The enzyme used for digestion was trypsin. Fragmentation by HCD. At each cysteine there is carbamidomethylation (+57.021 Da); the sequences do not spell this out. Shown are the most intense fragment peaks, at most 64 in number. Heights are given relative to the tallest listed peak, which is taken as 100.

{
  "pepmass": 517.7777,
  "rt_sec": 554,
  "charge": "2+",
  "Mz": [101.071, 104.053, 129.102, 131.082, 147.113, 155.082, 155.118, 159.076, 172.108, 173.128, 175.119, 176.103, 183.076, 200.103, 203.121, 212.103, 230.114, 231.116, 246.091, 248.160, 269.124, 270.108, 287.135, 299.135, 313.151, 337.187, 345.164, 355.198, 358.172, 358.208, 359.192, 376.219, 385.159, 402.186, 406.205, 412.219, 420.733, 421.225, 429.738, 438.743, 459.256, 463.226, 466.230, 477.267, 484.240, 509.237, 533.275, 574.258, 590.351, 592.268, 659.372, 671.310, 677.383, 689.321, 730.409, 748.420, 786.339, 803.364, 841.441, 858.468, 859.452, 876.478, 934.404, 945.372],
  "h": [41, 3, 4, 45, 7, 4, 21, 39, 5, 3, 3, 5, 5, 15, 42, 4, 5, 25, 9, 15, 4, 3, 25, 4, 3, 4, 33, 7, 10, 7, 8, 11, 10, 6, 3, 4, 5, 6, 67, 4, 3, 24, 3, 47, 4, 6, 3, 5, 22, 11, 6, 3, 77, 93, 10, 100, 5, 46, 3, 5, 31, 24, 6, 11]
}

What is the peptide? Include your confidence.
{"SAQASLTQTK": "99%"}

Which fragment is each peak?
y7 (748.420), y6 (677.383), y8-H2O^2 (429.738), y4 (477.267), a2 (131.082), immonium Q (101.071), b2 (159.076), y8-NH3 (859.452), b3 (287.135), y8 (876.478), y5 (590.351), internal AQ (200.103), y2 (248.160), y3 (376.219), b4 (358.172), y7-H2O (730.409), y3-NH3 (359.192), y3-H2O (358.208), y1 (147.113), y6-H2O (659.372), internal TQ (230.114), internal AQ-CO (172.108), y8-H2O (858.468), y8^2 (438.743), y1-H2O (129.102), internal TQ-H2O (212.103), b3-H2O (269.124), b3-NH3 (270.108), y4-H2O (459.256)
Probably co-isolated: VMNPEGGSSR/2 at m/z 517.24, with y1 (175.119), b2 (231.116), y4 (406.205), y5 (463.226), y6 (592.268), y7 (689.321), y8 (803.364), y9 (934.404)